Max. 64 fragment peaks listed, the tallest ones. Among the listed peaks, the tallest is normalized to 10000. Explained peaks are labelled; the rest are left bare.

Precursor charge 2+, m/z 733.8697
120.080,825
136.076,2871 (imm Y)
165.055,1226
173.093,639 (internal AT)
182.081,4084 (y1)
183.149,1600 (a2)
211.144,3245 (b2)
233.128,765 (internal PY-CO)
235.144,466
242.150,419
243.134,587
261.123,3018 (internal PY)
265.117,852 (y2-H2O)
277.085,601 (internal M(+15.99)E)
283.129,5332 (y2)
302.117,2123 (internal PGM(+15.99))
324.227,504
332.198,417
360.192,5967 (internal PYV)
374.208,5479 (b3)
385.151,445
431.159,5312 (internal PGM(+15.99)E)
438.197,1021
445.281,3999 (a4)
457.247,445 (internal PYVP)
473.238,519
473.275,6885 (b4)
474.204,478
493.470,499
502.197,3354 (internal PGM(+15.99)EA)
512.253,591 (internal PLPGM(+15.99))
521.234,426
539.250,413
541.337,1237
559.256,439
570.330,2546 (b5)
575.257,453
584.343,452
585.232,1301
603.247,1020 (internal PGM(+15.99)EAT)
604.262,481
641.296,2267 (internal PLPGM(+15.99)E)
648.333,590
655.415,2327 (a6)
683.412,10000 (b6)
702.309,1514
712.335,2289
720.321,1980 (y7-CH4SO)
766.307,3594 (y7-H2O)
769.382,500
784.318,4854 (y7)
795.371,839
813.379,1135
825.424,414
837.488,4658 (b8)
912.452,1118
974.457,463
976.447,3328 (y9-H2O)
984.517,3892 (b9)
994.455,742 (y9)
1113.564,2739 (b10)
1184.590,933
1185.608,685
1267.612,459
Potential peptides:
1. LPYVPLPGM(+15.99)EATY: 0.99
Error: +5.8 ppm
Backbone bonds with an ion: 10 of 12
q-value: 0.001
Protein: Protein PRR14L (PRR14L, Q5THK1)
Taxon: Homo sapiens
Precursor neutral mass: 1465.725 Da
Order not shown by the fragments: L1-P2, P7-G8

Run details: Organism(s): Homo sapiens. Experimental condition: strain: C1R.B*35:01; material: B-lymphoblastoid cells; genotype: transfected with HLA-B*35:01; treatment: uninfected; extract: HLA class I peptides immunopurified with W6/32 antibody; fraction: pool 6. The analysis was done without digesting the sample with a protease. The experiment used Q Exactive as its mass spectrometer.